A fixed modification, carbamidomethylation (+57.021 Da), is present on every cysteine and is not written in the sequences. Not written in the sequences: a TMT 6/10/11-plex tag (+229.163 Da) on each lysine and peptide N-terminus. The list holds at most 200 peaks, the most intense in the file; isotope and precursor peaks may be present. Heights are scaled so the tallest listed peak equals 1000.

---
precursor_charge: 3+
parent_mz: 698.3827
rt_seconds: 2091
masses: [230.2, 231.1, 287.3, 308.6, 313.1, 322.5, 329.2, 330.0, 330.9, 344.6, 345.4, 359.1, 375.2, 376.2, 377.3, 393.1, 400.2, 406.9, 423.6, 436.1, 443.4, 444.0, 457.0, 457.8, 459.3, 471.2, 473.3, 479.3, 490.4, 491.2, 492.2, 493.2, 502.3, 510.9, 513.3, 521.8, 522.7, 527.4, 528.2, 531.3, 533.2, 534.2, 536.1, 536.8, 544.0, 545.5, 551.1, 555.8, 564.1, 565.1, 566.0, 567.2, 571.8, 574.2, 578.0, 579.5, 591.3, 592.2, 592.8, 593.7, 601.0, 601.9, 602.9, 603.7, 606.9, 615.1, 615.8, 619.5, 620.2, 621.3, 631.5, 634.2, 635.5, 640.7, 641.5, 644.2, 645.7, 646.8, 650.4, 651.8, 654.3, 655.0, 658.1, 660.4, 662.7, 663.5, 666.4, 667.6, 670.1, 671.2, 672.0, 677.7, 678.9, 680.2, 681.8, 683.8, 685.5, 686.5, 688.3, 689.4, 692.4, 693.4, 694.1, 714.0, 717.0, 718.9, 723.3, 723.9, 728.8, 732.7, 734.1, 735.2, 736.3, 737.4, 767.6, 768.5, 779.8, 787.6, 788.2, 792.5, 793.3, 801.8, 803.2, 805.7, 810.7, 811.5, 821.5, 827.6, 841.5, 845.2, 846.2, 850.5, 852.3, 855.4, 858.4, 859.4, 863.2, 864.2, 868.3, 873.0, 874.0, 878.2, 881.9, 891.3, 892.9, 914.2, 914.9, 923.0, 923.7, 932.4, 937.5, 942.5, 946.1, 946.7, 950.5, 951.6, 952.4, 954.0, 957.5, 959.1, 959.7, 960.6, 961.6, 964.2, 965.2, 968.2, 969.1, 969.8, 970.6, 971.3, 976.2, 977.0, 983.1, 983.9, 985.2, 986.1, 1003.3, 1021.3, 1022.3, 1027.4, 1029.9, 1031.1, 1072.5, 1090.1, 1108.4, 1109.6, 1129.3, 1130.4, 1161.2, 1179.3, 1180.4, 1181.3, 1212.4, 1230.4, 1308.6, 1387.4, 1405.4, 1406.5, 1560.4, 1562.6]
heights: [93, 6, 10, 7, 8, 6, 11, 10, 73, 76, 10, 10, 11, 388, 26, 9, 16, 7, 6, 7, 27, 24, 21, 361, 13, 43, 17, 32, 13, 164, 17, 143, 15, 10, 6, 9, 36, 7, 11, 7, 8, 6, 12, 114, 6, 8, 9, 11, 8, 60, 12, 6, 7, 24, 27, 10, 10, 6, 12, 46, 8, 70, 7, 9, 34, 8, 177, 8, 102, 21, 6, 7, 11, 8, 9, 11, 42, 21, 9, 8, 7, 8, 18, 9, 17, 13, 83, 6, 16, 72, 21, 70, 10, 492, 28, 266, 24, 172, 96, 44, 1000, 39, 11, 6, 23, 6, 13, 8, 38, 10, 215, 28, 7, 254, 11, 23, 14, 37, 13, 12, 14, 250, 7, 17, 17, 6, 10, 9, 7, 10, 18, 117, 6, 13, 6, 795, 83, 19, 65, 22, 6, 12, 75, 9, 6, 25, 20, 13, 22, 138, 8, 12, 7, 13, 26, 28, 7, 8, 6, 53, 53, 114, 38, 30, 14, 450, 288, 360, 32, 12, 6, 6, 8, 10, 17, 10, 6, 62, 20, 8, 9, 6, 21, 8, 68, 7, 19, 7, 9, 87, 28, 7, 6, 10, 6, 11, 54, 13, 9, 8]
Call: TKPEASGTENEDK
Conf.: 99%
PTMs: only the fixed ones; Calculated monoisotopic mass: 2092.1257 Da; Matched intensity: 56%; Bonds covered: 11 of 12; Protein: Guanylate cyclase soluble subunit alpha-2 (Gucy1a2, F8VQK3); Protein positions: 388-400; Order taken from the database: P3-E4
What each peak is: 330.9 [b1]; 344.6 [b2++]; 376.2 [y1]; 377.3 [y1 isotope]; 457.8 [b4++]; 491.2 [y2]; 492.2 [y2 isotope]; 493.2 [b5++]; 536.8 [b6++]; 565.1 [b7++]; 615.8 [b8++]; 620.2 [y3]; 621.3 [y3 isotope]; 680.2 [b9++]; 688.3 [b2]; 689.4 [b2 isotope]; 692.4 [prec-H2O+++]; 734.1 [y4]; 735.2 [y4 isotope]; 737.4 [b10++]; 801.8 [b11++]; 850.5 [b12-H2O++]; 859.4 [b12++]; 863.2 [y5]; 864.2 [y5 isotope]; 881.9 [y12++]; 964.2 [y6]; 965.2 [y6 isotope]; 1021.3 [y7]; 1022.3 [y7 isotope]; 1072.5 [b6]; 1108.4 [y8]; 1109.6 [y8 isotope]; 1179.3 [y9]; 1180.4 [y9 isotope]; 1405.4 [y11]; 1406.5 [y11 isotope]

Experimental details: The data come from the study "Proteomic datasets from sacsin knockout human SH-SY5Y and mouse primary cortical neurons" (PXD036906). The sample was prepared from Mus musculus. The digestion used trypsin. Fragmentation used: CID. Fragment masses are of low resolution, good to about 0.5 m/z.